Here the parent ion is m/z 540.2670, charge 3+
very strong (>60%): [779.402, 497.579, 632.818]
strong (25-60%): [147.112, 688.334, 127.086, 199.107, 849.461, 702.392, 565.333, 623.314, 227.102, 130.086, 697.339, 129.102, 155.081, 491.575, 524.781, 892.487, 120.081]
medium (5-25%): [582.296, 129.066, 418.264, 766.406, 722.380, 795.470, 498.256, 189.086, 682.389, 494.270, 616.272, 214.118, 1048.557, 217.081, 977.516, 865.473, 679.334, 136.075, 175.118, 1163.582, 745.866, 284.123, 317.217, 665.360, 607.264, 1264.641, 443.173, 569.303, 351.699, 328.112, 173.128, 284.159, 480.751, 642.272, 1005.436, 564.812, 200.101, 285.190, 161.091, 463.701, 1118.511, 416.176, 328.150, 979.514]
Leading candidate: AGPETDAQFHFTGIK (high)
Modifications: none
Molecular formula: C73H107N19O23
Cleavages seen: 12 of 14
Neutral mass: 1617.779 Da
Labelled peaks: {"immonium F": 120.081, "internal GP-CO": 127.086, "b2": 129.066, "y1-H2O": 129.102, "y1-NH3": 130.086, "y1": 147.112, "internal GP": 155.081, "internal TD-CO": 189.086, "internal PE-CO": 199.107, "internal AQ": 200.101, "internal TD": 217.081, "internal PE": 227.102, "internal GPE": 284.123, "y3": 317.217, "internal PET": 328.150, "y6^2": 351.699, "internal TDAQ": 416.176, "y4": 418.264, "internal PETD": 443.173, "y8-NH3^2": 480.751, "y13^3": 497.579, "y9^2": 524.781, "y5": 565.333, "y10^2": 582.296, "y11^2": 632.818, "b7": 642.272, "y12-H2O^2": 688.334, "y12^2": 697.339, "y6": 702.392, "y13^2": 745.866, "y7": 849.461, "y8": 977.516, "y9": 1048.557, "y10": 1163.582}

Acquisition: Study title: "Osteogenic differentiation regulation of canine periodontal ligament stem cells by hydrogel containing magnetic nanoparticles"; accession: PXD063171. In terms of species, the sample is from Canis lupus lupus. Conditions of this sample: material: periodontal ligament stem cells. Protein digestion was performed with trypsin. MS/MS acquired on Q Exactive.